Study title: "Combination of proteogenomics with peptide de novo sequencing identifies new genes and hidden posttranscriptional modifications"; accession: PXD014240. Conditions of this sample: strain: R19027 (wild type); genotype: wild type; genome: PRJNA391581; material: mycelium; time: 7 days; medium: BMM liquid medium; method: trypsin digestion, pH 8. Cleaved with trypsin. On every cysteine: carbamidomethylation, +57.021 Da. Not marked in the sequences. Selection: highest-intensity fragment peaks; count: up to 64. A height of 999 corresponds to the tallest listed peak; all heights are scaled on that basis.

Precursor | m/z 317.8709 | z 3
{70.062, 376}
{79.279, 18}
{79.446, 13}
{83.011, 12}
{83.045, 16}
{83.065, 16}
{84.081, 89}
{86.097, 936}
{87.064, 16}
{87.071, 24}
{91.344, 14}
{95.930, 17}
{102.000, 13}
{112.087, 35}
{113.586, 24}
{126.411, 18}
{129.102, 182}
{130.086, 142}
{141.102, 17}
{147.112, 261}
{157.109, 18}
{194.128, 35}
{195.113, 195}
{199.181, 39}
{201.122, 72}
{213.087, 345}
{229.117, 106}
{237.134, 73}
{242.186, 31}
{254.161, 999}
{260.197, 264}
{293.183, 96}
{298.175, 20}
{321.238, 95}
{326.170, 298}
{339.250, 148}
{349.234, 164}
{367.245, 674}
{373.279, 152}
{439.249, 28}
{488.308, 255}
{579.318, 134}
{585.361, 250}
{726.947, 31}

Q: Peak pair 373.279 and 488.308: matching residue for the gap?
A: Observed difference: 115.029. Matching residue: aspartate (D). Residue mass: 115.027.

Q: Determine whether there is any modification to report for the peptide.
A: No, none to report.

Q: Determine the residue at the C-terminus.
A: K, lysine.

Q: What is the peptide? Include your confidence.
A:
- RPLPDILK (0.99)

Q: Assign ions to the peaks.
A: 84.081 = imm(K-NH3); 86.097 = imm(L/I); 112.087 = imm(R-NH3); 129.102 = y1-H2O; 130.086 = y1-NH3; 147.112 = y1; 201.122 = int DI-CO; 213.087 = int PD; 229.117 = int DI; 237.134 = b2-NH3; 242.186 = y2-H2O; 254.161 = b2; 260.197 = y2; 293.183 = y5^2+; 326.170 = int LPD; 339.250 = a3; 349.234 = b3-H2O; 367.245 = b3; 373.279 = y3; 488.308 = y4; 585.361 = y5

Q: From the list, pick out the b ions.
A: b2 and b3.

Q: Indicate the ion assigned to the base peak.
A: The identity of the m/z 254.161 peak is b2: the first 2 residues (RP), charge 1+.

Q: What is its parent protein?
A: K Homology domain-containing protein (SMACR_06322, A0A8S9A2Y0), residues 157 to 164.